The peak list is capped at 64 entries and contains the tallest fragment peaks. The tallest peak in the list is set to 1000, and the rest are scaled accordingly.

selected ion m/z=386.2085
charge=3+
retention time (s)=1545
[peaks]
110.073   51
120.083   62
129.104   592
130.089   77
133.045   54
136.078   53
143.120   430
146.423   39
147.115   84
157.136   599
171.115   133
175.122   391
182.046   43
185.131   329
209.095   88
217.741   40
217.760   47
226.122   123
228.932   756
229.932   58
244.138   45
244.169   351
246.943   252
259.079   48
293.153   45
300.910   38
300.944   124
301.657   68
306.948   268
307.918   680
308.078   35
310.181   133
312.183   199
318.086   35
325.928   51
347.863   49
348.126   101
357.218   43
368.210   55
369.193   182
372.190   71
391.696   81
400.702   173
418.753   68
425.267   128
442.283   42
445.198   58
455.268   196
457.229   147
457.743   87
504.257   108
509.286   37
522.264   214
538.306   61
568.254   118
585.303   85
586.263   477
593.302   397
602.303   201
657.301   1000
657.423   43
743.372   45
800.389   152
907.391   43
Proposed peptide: DKLGGTC[+57.0215]LHR 99%
PTMs: carbamidomethylation on C7; Elemental formula: C47H81N17O15S; Monoisotopic mass: 1155.5819 Da; Share of listed intensity explained: 16%; Backbone bonds with an ion: 7 of 9; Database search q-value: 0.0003; Protein match: Dihydrolipoyl dehydrogenase (lpdA, A0A1D2L484); Organism: Brochothrix thermosphacta; Observed mass: 1155.604 Da; Order taken from the database: K2-L3, G5-T6
Ion assignments: 175.122 -> y1, 312.183 -> y2, 425.267 -> y3, 585.303 -> y4, 293.153 -> y4++, 743.372 -> y6, 372.190 -> y6++, 800.389 -> y7, 400.702 -> y7++, 347.863 -> y9+++, 357.218 -> b3, 391.696 -> y7-H2O++, 226.122 -> b2-H2O, 110.073 -> imm. H, 133.045 -> imm. C(cam)

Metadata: Recorded for this sample: material: bacterial cells; medium: meat simulation medium; time: exponential growth phase. For digestion, trypsin was used. Setup: Q Exactive HF-X, HCD.